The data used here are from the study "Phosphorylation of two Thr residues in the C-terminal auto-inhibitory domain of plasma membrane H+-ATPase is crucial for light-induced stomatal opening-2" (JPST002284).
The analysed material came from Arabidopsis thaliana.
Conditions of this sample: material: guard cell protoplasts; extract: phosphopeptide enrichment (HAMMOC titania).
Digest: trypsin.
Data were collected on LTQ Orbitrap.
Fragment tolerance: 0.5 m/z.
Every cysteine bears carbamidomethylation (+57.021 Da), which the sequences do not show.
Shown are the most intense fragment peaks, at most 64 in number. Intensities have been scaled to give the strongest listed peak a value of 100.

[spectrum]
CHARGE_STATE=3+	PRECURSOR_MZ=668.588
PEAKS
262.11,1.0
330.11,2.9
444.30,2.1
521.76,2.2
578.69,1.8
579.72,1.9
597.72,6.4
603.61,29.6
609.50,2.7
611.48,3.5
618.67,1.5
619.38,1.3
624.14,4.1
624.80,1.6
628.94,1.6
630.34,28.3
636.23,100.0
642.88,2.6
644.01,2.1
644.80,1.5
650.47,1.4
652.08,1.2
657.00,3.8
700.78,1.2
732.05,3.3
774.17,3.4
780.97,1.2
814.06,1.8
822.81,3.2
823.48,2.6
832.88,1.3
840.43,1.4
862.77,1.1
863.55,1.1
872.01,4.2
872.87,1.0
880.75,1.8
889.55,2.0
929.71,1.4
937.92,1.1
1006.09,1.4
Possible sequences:
1) GDRDHS[Phospho]VDRS[Phospho]DLNDDK	confident
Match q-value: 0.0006
Order not fixed by the main ion series: G1-D2, R3-D4, H5-D8, R9-D14, D15-K16
Assigned peaks: b4 444.30; y8^2 521.76; y14^3 611.48; precursor-H3PO4^3 636.23; y12-H3PO4^2 732.05; b14-H3PO4^2 822.81; b14^2 872.01